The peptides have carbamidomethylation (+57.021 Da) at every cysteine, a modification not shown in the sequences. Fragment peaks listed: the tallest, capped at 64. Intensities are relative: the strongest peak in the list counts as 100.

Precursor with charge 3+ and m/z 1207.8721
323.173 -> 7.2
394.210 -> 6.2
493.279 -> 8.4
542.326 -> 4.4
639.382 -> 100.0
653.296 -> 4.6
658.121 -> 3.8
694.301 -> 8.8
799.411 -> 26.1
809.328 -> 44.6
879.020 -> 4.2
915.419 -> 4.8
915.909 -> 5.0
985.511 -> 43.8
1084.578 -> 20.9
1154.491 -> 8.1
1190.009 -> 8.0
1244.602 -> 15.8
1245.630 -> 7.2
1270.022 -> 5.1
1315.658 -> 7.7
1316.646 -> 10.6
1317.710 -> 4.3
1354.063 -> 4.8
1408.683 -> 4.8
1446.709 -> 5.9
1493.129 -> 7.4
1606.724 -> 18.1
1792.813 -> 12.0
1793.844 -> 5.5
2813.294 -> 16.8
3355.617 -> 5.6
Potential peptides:
  DYTDKADPIREHDCIWCMACVSVCPPQAVK: fairly high
Elemental formula: C153H237N43O49S5 | Monoisotopic mass: 3620.5979 Da | Cleavages seen: 12 of 29 | Organism: Nitrososphaera viennensis | Neutral mass: 3620.594 Da
Peak annotations: int. PPQ at 323.173; int. PPQA at 394.210; int. PPQAV at 493.279; y5 at 542.326; y6 at 639.382; b6 at 694.301; y7 at 799.411; b7 at 809.328; b15++ at 915.419; y9 at 985.511; y10 at 1084.578; y11 at 1244.602; y12 at 1315.658; b22-NH3++ at 1354.063; y13 at 1446.709; y14 at 1606.724; y15 at 1792.813; y23 at 2813.294

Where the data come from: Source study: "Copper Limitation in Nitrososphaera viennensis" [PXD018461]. Organism of origin: Nitrososphaera viennensis EN76. Sample conditions: strain: EN76; material: cells; treatment: copper limitation (TETA chelator); time: 13 days; extract: TRIzol protein extract. Proteins were proteolysed with trypsin. The mass spectrometer used for acquisition was Q Exactive Plus. Processing: isotope clusters collapsed and converted to charge 1; other peaks left as measured.